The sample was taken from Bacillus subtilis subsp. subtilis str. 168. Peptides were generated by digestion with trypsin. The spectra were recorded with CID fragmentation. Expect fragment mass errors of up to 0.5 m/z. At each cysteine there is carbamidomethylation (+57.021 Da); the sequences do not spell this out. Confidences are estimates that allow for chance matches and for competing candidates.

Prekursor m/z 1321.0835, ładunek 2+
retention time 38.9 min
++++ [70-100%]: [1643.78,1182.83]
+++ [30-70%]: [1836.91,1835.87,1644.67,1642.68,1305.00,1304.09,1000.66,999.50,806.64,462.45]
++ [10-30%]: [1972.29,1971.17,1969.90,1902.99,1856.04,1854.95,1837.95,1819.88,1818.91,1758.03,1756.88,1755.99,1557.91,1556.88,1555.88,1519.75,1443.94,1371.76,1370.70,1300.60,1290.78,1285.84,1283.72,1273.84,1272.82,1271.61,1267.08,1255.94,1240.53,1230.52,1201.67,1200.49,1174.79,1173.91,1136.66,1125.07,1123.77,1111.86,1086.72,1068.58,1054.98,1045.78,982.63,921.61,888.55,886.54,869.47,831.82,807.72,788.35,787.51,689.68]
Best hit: YDAANHDVISNASCTTN(+0.98)CLAPFAK (99%)
Modifications: deamidation on N17
Theoretical neutral mass: 2640.1585 Da
Backbone bonds with an ion: 12 of 23
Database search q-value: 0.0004
Source protein: Glyceraldehyde-3-phosphate dehydrogenase 1 (gapA, P09124)
Position in protein: 139-162
Organism: Bacillus subtilis
Peak labels:
mz,ion
462.45,y4
806.64,y7
921.61,y8
1123.77,y10
1283.72,y11
1370.70,y12
1555.88,y14
1642.68,y15
1755.99,y16
1854.95,y17
1969.90,y18
787.51,b7
886.54,b8
999.50,b9
1086.72,b10
1200.49,b11
1271.61,b12
1835.87,b17
869.47,b8-NH3
982.63,b9-NH3
1068.58,b10-H2O
1818.91,b17-NH3
788.35,b7 isotope
807.72,y7 isotope
1201.67,b11 isotope
1556.88,y14 isotope
1819.88,b17-NH3 isotope
1836.91,b17 isotope
1856.04,y17 isotope